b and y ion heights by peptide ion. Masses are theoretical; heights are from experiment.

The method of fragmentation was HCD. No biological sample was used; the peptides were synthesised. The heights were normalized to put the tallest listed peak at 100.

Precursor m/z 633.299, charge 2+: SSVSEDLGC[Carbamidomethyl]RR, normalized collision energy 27
175.071 4 "b2", 175.119 17 "y1", 274.140 3 "b3", 331.182 100 "y5²⁺", 361.172 5 "b4",
388.695 18 "y6²⁺", 490.214 2 "b5", 496.733 6 "y8²⁺", 546.267 4 "y9²⁺", 548.272 2 "y4",
589.783 4 "y10²⁺", 605.241 15 "b6", 661.356 25 "y5", 776.383 2 "y6", 905.426 2 "y7",
1091.479 10 "b10"

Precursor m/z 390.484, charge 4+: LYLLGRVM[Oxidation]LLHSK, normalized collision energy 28
147.113 4 "y1", 234.145 15 "y2", 277.155 22 "b2", 352.871 2 "y9³⁺", 371.204 7 "y3",
390.566 6 "y10³⁺", 428.260 1 "y11³⁺", 484.288 3 "y4", 528.803 66 "y9²⁺", 585.345 100 "y10²⁺",
597.372 2 "y5", 641.887 17 "y11²⁺"

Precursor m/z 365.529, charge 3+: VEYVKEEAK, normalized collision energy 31
147.113 50 "y1", 218.150 50 "y2", 229.118 24 "b2", 302.669 8 "y5²⁺", 347.193 10 "y3",
352.203 11 "y6²⁺", 433.735 34 "y7²⁺", 476.235 41 "y4", 498.256 12 "y8²⁺", 604.330 100 "y5",
703.398 51 "y6"

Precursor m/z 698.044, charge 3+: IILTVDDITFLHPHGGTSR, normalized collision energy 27
175.119 3 "y1", 227.175 51 "b2", 340.259 10 "b3", 424.710 3 "y8²⁺", 441.307 6 "b4",
477.242 7 "y5", 554.786 3 "y10²⁺", 605.310 14 "y11²⁺", 661.852 8 "y12²⁺", 711.353 38 "y7",
719.365 12 "y13²⁺", 776.879 43 "y14²⁺", 826.413 38 "y15²⁺", 848.412 20 "y8", 876.937 67 "y16²⁺",
933.479 100 "y17²⁺", 961.496 7 "y9", 990.021 5 "y18²⁺", 1209.612 5 "y11"